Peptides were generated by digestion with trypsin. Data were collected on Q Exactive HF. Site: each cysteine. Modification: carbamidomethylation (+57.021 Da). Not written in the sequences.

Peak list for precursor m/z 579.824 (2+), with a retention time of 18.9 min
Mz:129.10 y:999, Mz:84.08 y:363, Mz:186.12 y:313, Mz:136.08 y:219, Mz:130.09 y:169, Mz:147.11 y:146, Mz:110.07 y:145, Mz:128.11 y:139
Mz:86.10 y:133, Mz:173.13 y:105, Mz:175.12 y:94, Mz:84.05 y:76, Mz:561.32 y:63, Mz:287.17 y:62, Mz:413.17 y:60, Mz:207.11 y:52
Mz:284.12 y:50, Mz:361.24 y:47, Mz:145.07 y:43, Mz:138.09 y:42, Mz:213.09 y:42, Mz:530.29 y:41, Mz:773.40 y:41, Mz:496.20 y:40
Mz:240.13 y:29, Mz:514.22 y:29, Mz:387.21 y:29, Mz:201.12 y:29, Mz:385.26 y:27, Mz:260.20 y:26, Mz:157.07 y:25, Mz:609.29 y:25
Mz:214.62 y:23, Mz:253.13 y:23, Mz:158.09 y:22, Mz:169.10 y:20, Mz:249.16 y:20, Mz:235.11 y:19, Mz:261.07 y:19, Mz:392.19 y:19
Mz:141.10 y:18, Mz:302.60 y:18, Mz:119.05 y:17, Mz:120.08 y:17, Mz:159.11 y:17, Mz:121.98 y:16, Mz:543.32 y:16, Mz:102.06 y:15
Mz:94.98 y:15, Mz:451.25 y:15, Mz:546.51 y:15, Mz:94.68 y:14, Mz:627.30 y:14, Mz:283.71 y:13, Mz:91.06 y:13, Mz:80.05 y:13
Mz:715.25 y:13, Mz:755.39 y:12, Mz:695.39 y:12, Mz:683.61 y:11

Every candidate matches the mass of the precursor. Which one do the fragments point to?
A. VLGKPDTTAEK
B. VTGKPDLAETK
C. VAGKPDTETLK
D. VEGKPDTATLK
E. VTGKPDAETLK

E = VTGKPDAETLK.

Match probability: 0.99
Identified fragments: Imm-E-H2O at 84.05, Imm-K-NH3 at 84.08, Imm-L/I at 86.10, Imm-E at 102.06, y1-H2O+ at 129.10, y1-NH3+ at 130.09, y1+ at 147.11, a2+ at 173.13, b2+ at 201.12, b3-H2O+ at 240.13, y2+ at 260.20, internal PDA at 284.12, internal TGK at 287.17, y3+ at 361.24, y7++ at 387.21, internal PDAE at 413.17, y8++ at 451.25, internal PDAET at 514.22, y10++ at 530.29, y5-H2O+ at 543.32, y5+ at 561.32, internal PDAETL at 627.30, y7-H2O+ at 755.39, y7+ at 773.40